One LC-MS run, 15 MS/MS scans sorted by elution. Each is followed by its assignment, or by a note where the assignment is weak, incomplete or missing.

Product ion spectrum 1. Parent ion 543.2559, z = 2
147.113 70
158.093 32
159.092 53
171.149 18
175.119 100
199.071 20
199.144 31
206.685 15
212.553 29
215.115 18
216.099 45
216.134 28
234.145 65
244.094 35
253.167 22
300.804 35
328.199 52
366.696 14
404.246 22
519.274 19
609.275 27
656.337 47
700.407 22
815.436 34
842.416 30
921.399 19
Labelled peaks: 147.11 [y1] | 234.15 [y2] | 519.27 [y5] | 656.34 [y6] | 842.42 [y7] | 244.09 [b2] | 216.13 [y2-H2O] | 216.10 [a2] | 159.09 [imm. W]
Leading candidate: NEWHDAVSK, very high

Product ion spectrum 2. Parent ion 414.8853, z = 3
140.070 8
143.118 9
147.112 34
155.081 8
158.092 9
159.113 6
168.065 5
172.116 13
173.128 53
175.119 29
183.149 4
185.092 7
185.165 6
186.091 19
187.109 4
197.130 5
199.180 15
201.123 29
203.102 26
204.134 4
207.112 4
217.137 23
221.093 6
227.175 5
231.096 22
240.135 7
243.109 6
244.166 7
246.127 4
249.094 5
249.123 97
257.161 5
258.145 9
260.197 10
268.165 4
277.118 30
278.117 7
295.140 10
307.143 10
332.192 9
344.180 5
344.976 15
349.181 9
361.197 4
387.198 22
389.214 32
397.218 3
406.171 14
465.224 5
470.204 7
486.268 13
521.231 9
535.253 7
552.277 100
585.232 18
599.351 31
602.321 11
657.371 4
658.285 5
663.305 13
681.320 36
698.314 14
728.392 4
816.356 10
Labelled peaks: 175.12 [y1] | 349.18 [y3] | 521.23 [y5] | 658.29 [y6] | 816.36 [y8] | 465.22 [y9++] | 201.12 [b2] | 158.09 [y1-NH3] | 173.13 [a2]
Leading candidate: TVLISAHGN[Deamidated]SSR, moderate

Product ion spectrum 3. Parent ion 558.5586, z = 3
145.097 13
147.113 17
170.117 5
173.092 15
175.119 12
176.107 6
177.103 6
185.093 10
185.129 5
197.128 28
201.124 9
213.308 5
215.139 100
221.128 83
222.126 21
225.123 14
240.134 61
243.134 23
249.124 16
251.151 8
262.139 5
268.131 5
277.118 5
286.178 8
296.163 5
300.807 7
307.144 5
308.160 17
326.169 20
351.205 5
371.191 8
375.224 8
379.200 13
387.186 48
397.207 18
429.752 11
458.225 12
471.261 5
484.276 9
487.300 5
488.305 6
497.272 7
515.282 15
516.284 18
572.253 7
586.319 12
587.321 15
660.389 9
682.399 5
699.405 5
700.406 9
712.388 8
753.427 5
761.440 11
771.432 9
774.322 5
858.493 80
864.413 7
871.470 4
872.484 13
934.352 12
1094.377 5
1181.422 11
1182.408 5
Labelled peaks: 147.11 [y1] | 307.14 [y2] | 774.32 [y6] | 934.35 [y7] | 1094.38 [y8] | 1181.42 [y9] | 249.12 [b2] | 221.13 [a2]
Leading candidate: TFEISC[Carbamidomethyl]C[Carbamidomethyl]SDHQC[Carbamidomethyl]K at M+2, high

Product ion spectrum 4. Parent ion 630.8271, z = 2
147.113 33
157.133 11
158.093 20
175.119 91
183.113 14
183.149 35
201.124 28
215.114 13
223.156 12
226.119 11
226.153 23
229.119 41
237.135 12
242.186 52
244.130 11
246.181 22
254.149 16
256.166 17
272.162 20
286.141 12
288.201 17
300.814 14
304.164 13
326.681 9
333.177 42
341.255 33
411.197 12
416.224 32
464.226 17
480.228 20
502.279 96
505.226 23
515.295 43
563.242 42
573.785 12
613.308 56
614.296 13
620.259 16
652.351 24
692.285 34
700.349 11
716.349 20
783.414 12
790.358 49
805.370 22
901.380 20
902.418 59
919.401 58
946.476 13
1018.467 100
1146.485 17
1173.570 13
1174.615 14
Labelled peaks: 147.11 [y1] | 333.18 [y3] | 505.23 [y5] | 790.36 [y8] | 919.40 [y9] | 1018.47 [y10] | 573.79 [y11++] | 242.19 [b2] | 341.26 [b3] | 286.14 [int. VEG]
Leading candidate: LKVEGLDGDGEK at M+1, very high

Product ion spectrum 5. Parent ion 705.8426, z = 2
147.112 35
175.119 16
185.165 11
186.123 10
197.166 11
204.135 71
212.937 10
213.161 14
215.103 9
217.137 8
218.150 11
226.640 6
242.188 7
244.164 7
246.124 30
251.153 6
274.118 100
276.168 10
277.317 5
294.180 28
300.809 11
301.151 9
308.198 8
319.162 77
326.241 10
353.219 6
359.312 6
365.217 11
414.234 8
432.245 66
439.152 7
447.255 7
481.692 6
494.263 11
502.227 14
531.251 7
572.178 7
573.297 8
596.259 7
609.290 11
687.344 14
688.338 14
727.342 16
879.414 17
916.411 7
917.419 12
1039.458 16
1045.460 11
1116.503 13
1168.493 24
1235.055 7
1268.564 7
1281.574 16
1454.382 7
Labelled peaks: 147.11 [y1] | 294.18 [y2] | 365.22 [y3] | 494.26 [y4] | 609.29 [y5] | 879.41 [y8] | 1039.46 [y9] | 1168.49 [y10] | 1281.57 [y11] | 242.19 [b2] | 531.25 [b4] | 916.41 [b8] | 1045.46 [b9] | 1116.50 [b10] | 276.17 [y2-H2O] | 353.22 [b3-H2O] | 917.42 [b8 isotope]
Leading candidate: KLEC[Carbamidomethyl]GNVDEAFK at M+1, very high

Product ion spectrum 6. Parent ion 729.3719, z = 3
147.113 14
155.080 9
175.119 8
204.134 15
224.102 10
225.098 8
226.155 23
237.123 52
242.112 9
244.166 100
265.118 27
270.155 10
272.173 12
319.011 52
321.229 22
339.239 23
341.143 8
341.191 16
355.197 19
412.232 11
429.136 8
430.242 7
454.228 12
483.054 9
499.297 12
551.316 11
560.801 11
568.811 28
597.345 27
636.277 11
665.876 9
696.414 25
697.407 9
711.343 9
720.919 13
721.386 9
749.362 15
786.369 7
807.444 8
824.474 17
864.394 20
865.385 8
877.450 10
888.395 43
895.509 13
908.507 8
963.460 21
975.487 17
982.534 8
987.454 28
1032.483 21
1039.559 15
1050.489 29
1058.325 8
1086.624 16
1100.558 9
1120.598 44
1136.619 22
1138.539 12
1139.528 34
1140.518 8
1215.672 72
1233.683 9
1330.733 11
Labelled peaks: 147.11 [y1] | 204.13 [y2] | 341.19 [y3] | 412.23 [y4] | 597.35 [y5] | 696.41 [y6] | 824.47 [y7] | 895.51 [y8] | 982.53 [y9] | 1039.56 [y10] | 1136.62 [y11] | 568.81 [y11++] | 265.12 [b2] | 636.28 [b5] | 749.36 [b6] | 864.39 [b7] | 963.46 [b8] | 1050.49 [b9] | 807.44 [y7-NH3] | 1032.48 [b9-H2O] | 786.37 [b15-H2O++] | 237.12 [a2] | 224.10 [int. SPG-H2O] | 242.11 [int. SPG]
Leading candidate: TYFSHIDVSPGSAQVK[Carbamidomethyl]AHGK, high

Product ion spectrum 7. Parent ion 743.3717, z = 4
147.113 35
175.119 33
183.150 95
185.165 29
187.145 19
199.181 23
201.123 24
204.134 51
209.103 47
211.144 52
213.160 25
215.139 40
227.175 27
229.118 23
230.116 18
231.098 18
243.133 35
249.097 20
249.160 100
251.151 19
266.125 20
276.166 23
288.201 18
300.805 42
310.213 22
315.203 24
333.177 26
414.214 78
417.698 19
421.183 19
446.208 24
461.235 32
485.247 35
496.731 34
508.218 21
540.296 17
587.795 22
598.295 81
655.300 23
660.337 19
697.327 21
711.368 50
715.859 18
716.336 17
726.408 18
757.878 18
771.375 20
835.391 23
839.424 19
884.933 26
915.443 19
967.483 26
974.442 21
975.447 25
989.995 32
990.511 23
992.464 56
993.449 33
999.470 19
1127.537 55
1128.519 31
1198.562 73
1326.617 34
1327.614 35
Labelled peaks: 147.11 [y1] | 204.13 [y2] | 333.18 [y3] | 461.24 [y4] | 598.30 [y5] | 711.37 [y6] | 839.42 [y7] | 967.48 [y8] | 1127.54 [y9] | 1198.56 [y10] | 1326.62 [y11] | 835.39 [y14++] | 884.93 [y15++] | 990.00 [y17++] | 660.34 [y17+++] | 414.21 [b3] | 485.25 [b4] | 243.13 [b4++] | 697.33 [b6] | 417.70 [b7++] | 446.21 [b8++] | 992.46 [b9] | 496.73 [b9++] | 715.86 [b13++] | 655.30 [y11-NH3++] | 974.44 [b9-H2O] | 249.16 [a2] | 183.15 [int. PI-CO] | 185.17 [int. IV-CO] | 187.15 [int. TL-CO] | 201.12 [int. VE-CO] | 209.10 [int. HA] | 211.14 [int. PI] | 213.16 [int. IV] | 215.14 [int. TL] | 229.12 [int. VE] | 231.10 [int. ET] | 251.15 [int. LH] | 266.13 [int. HQ] | 310.21 [int. PIV] | 421.18 [int. HAPD] | 508.22 [int. PDHGT] | 975.45 [b9-H2O isotope] | 1327.61 [y11 isotope]
Leading candidate: YLHAPDHGTPIVETLQAC[Carbamidomethyl]QQLHQEGK, very high

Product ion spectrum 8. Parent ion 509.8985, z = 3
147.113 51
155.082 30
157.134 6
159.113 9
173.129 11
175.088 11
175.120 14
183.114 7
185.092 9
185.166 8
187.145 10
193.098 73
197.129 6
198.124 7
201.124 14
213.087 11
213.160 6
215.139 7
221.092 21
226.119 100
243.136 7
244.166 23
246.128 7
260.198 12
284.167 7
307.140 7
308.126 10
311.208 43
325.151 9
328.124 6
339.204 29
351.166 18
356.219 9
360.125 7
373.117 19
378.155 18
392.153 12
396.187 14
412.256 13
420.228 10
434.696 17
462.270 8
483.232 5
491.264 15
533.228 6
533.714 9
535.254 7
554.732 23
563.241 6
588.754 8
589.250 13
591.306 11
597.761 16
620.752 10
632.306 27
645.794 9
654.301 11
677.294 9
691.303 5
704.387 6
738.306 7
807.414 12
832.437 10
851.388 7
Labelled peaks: 147.11 [y1] | 260.20 [y2] | 420.23 [y3] | 535.25 [y4] | 632.31 [y5] | 597.76 [y10++] | 654.30 [y11++] | 221.09 [b2] | 588.75 [y10-H2O++] | 589.25 [y10-NH3++] | 645.79 [y11-NH3++] | 193.10 [a2] | 339.20 [int. QLP] | 373.12 [int. PDC[Carbamidomethyl]]
Leading candidate: GYLGPEQLPDC[Carbamidomethyl]LK with a calcium ion in place of two protons (+37.947 Da) (unlocalised), high

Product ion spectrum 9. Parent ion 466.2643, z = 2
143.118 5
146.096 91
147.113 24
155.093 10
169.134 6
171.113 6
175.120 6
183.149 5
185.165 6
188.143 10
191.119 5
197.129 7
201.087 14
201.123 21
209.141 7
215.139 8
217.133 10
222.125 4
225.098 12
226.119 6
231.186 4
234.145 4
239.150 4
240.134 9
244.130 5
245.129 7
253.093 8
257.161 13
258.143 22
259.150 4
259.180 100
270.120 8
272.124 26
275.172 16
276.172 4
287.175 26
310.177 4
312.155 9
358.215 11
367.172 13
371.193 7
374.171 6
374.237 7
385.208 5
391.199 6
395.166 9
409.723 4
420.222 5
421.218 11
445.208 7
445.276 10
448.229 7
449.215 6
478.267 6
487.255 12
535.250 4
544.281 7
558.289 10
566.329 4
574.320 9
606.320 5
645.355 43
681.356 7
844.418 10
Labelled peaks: 147.11 [y1] | 275.17 [y2] | 374.24 [y3] | 445.28 [y4] | 574.32 [y5] | 645.36 [y6] | 287.18 [b2] | 358.22 [b3] | 487.26 [b4] | 558.29 [b5] | 257.16 [y2-H2O] | 258.14 [y2-NH3] | 259.18 [a2] | 272.12 [int. AEA] | 371.19 [int. AEAV]
Leading candidate: [Delta:H(2)C(2)]-LFAEAVQK, high

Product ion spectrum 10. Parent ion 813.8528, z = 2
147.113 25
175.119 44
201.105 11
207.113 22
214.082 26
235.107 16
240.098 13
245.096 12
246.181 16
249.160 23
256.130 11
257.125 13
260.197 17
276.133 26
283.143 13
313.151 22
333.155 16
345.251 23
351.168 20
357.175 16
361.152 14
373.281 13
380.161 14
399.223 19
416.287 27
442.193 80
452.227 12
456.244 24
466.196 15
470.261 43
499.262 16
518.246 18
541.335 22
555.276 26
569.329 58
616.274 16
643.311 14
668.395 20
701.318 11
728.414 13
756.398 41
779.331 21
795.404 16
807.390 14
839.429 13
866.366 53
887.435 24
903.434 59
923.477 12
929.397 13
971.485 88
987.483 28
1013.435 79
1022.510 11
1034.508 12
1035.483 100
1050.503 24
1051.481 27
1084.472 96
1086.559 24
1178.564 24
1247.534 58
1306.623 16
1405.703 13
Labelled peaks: 175.12 [y1] | 616.27 [y4] | 779.33 [y5] | 866.37 [y6] | 1013.44 [y7] | 1084.47 [y8] | 1247.53 [y9] | 214.08 [b3-H2O] | 361.15 [b4-H2O]
Leading candidate: GSSFYAFSYYYDR at M+1, very high

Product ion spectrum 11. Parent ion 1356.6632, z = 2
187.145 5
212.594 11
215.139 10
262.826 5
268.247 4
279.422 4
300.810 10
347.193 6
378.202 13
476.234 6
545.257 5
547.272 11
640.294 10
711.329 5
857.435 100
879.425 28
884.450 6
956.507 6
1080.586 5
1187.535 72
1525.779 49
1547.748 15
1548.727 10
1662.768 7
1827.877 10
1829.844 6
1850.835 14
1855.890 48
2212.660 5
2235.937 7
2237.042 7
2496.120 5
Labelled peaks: 347.19 [y3] | 476.23 [y4] | 547.27 [y5] | 857.44 [y9] | 956.51 [y10] | 1525.78 [y16] | 1850.84 [y19] | 215.14 [b2] | 378.20 [b3] | 1187.54 [b11] | 1855.89 [b18] | 187.15 [a2] | 1827.88 [a18]
Leading candidate: TIYVSGQIGMDPSSGQLVPGGVAEEAK with a sodium ion in place of a proton (+21.982 Da); the site is not settled, low

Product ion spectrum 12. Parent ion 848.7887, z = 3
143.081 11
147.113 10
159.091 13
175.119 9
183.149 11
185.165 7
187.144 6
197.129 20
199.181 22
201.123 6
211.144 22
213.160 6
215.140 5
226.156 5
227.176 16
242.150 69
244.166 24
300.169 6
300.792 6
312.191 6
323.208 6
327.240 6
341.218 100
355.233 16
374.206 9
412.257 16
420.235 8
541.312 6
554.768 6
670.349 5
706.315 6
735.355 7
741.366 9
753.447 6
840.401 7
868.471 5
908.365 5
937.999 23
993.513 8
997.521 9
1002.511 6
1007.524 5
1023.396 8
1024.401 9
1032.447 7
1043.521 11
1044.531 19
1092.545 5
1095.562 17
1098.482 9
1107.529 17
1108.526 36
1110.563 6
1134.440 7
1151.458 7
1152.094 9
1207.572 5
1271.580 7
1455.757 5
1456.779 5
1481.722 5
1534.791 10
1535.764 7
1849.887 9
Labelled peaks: 147.11 [y1] | 244.17 [y2] | 341.22 [y3] | 412.26 [y4] | 753.45 [y7] | 868.47 [y8] | 997.52 [y9] | 1455.76 [y13] | 938.00 [y16++] | 1002.51 [y17++] | 1095.56 [y18++] | 1152.09 [y19++] | 143.08 [b2] | 242.15 [b3] | 355.23 [b4] | 541.31 [b5] | 670.35 [b6] | 226.16 [y2-H2O] | 323.21 [y3-H2O] | 993.51 [y17-H2O++] | 327.24 [a4] | 185.17 [int. VL-CO] | 187.14 [int. TI-CO] | 197.13 [int. TI-H2O] | 213.16 [int. VL] | 215.14 [int. TI] | 300.17 [int. LW] | 420.24 [int. PH[Carbamidomethyl]K] | 159.09 [imm. W]
Leading candidate: AAVLWEPH[Carbamidomethyl]KPFTIEDIEVAPPK, low; else AAVLWEPHK[Carbamidomethyl]PFTIEDIEVAPPK, very low
Same sequence; the site is what is uncertain.

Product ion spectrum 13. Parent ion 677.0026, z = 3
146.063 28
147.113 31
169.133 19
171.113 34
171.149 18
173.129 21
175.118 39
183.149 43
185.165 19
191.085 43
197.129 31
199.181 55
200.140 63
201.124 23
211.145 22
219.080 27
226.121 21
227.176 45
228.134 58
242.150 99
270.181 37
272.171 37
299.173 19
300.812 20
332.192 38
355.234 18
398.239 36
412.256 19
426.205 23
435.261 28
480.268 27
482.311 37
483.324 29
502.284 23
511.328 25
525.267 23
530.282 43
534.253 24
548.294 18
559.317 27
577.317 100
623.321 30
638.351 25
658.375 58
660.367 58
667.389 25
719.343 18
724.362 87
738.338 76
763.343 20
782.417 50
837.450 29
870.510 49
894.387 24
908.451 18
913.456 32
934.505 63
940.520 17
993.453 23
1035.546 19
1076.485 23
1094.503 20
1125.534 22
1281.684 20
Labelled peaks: 175.12 [y1] | 623.32 [y5] | 724.36 [y6] | 837.45 [y7] | 934.51 [y8] | 1035.55 [y9] | 1281.68 [y11] | 219.08 [b2] | 894.39 [b7] | 993.45 [b8] | 1094.50 [b9] | 559.32 [y5-CH4SO] | 660.37 [y6-CH4SO] | 870.51 [y8-CH4SO] | 782.42 [y13-H2O++] | 1076.49 [b9-H2O] | 191.09 [a2]
Leading candidate: MSLDYHFVTPLTSM[Oxidation]TIR at M+1, very high

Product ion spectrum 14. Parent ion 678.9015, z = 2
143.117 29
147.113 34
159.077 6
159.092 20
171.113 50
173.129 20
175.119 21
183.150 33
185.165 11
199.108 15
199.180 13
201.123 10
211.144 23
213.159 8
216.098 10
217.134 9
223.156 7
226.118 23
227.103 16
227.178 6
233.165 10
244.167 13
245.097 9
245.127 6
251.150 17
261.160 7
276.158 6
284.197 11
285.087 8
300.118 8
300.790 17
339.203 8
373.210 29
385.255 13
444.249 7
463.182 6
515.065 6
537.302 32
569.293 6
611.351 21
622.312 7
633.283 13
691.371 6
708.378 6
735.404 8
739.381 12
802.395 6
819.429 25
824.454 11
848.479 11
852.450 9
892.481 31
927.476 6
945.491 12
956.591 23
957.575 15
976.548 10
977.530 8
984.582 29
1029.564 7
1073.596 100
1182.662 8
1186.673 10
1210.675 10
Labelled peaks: nothing assigned
Leading candidate: no reliable match

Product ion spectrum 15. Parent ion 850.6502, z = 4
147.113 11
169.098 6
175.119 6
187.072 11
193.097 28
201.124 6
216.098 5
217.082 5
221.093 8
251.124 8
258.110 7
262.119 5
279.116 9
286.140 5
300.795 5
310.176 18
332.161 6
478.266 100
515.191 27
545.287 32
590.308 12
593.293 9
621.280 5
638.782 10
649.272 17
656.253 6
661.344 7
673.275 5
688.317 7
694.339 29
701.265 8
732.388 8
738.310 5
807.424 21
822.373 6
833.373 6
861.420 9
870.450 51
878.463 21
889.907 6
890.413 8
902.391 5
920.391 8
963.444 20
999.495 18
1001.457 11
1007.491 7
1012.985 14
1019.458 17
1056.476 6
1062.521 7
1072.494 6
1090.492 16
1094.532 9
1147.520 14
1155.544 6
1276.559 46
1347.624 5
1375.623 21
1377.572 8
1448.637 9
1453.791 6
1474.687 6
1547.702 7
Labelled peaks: nothing assigned
Leading candidate: no peptide assigned

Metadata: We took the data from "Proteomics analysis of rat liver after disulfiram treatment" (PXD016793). Sampled organism(s): Rattus norvegicus. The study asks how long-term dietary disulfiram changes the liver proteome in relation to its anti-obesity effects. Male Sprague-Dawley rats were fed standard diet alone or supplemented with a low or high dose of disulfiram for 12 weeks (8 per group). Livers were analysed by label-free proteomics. Sample details: strain: Sprague-Dawley; material: liver; treatment: disulfiram; dose: 100 mg/kg body weight; medium: standard diet; time: 12 weeks. Protein cleavage by trypsin. The peptide ions were fragmented by HCD; the mass spectrometer was Q Exactive.